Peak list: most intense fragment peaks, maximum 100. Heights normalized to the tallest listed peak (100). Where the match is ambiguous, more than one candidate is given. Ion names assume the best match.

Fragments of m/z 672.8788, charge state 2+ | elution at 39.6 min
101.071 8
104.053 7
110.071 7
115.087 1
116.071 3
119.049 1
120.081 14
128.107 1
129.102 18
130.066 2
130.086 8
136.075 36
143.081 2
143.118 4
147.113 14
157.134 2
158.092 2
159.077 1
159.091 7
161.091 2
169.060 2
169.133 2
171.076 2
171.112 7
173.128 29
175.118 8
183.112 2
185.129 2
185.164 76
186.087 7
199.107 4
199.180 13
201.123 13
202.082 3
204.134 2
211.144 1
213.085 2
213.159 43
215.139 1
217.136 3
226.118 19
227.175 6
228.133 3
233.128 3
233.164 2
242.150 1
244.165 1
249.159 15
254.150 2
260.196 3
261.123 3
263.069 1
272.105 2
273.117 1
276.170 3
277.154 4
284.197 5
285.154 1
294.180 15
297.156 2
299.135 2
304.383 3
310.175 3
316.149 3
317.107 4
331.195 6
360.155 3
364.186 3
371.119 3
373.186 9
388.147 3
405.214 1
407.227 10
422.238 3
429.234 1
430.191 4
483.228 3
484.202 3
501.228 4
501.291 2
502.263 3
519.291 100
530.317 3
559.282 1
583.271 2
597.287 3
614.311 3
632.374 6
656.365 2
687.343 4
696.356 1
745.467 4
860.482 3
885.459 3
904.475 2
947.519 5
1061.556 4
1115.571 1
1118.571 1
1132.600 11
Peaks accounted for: [(147.113, "y1"), (294.180, "y2"), (422.238, "y3"), (519.291, "y4"), (632.374, "y5"), (745.467, "y6"), (860.482, "y7"), (947.519, "y8"), (1061.556, "y9"), (1132.600, "y10"), (213.159, "b2"), (284.197, "b3"), (129.102, "y1-H2O"), (130.086, "y1-NH3"), (276.170, "y2-H2O"), (277.154, "y2-NH3"), (405.214, "y3-NH3"), (502.263, "y4-NH3"), (1115.571, "y10-NH3"), (583.271, "b6-NH3"), (696.356, "b7-NH3"), (185.164, "a2"), (143.118, "int. VA-CO"), (158.092, "int. AN-CO"), (171.112, "int. VA"), (186.087, "int. AN"), (199.180, "int. LI-CO"), (202.082, "int. NS"), (211.144, "int. IP"), (226.118, "int. PQ"), (227.175, "int. LI"), (273.117, "int. ANS"), (285.154, "int. VAN"), (316.149, "int. SDL"), (317.107, "int. NSD"), (373.186, "int. PQF"), (388.147, "int. ANSD"), (429.234, "int. SDLI"), (430.191, "int. NSDL"), (101.071, "Q immonium"), (120.081, "F immonium")]
Candidates, best first:
1. IVANSDLIPQFK - high, 99%
Formula: C62H101N15O18; Precursor mass error: -1.4 ppm; Backbone bonds with an ion: 10 of 11; Observed mass: 1343.743 Da; Specificity: one end was not made by the enzyme; Stretches of unproven order: I1-V2

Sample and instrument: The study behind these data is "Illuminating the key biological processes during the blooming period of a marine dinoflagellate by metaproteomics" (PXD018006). Source organism: Prorocentrum donghaiense. The sample: material: cells (field phytoplankton); setting: coastal sea, dinoflagellate bloom area; extract: tryptic peptides, high-pH reversed-phase fraction. Protease used: trypsin. Fragmentation: HCD; instrument: Q Exactive HF.